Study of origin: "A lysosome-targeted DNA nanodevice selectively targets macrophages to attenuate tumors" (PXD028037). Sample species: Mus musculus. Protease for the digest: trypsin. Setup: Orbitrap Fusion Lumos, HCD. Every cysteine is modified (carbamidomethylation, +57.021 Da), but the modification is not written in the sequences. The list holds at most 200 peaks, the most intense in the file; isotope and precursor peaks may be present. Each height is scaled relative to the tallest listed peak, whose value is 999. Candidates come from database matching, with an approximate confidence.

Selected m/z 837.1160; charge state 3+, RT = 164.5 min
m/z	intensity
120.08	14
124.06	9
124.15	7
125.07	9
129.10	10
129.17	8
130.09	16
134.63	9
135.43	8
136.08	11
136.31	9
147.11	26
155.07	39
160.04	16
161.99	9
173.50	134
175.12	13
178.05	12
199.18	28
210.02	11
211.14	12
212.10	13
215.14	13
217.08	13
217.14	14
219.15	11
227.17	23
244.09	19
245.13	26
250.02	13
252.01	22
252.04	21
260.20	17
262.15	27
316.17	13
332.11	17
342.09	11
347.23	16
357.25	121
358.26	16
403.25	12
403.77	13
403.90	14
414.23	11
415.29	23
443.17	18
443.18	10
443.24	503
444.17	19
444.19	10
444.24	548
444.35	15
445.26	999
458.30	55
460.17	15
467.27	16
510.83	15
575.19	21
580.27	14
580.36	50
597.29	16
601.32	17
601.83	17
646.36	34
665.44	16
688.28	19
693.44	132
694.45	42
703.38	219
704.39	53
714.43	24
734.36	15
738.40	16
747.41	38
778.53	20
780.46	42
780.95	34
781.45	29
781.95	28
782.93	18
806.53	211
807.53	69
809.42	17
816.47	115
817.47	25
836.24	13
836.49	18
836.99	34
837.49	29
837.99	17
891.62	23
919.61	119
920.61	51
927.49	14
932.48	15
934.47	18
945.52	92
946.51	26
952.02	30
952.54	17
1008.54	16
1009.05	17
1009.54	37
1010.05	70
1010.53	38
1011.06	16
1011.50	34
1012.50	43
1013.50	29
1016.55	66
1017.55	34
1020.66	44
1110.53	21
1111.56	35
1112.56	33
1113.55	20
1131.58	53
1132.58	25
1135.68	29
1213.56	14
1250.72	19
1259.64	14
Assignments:
147.11 → y1 +K
260.20 → y2 +L
357.25 → y3 +P
458.30 → y4 +T
646.36 → y6 +GM
703.38 → y7 +G
816.47 → y8 +L
945.52 → y9 +E
1016.55 → y10 +A
1131.58 → y11 +D
1259.64 → y12 +Q
467.27 → b4
580.36 → b5 +L
693.44 → b6 +L
347.23 → b6^2+
806.53 → b7 +L
403.77 → b7^2+
919.61 → b8 +L
1020.66 → b9 +T
510.83 → b9^2+
1135.68 → b10 +D
1250.72 → b11 +D
747.41 → b13^2+ +QD
782.93 → b14^2+ +A
129.10 → y1-18
130.09 → y1-17
927.49 → y9-18
738.40 → b13-18^2+
778.53 → a7
891.62 → a8
332.11 → int(TDD)
460.17 → int(TDDQ)
358.26 → y3 isotope
694.45 → b6 isotope
704.39 → y7 isotope
807.53 → b7 isotope
817.47 → y8 isotope
920.61 → b8 isotope
946.51 → y9 isotope
Match: RPNVLLLLTDDQDAELGGMTPLK, probability 99%
Calculated monoisotopic mass: 2508.3258 Da
Precursor error: +0.2 ppm
Matched intensity: 34%
Bonds covered: 18 of 22
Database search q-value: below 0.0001
Protein match: N-acetylglucosamine-6-sulfatase (Gns, Q8BFR4)
Position in protein: 38-60
Organism: Mus musculus
Precursor neutral mass: 2508.326 Da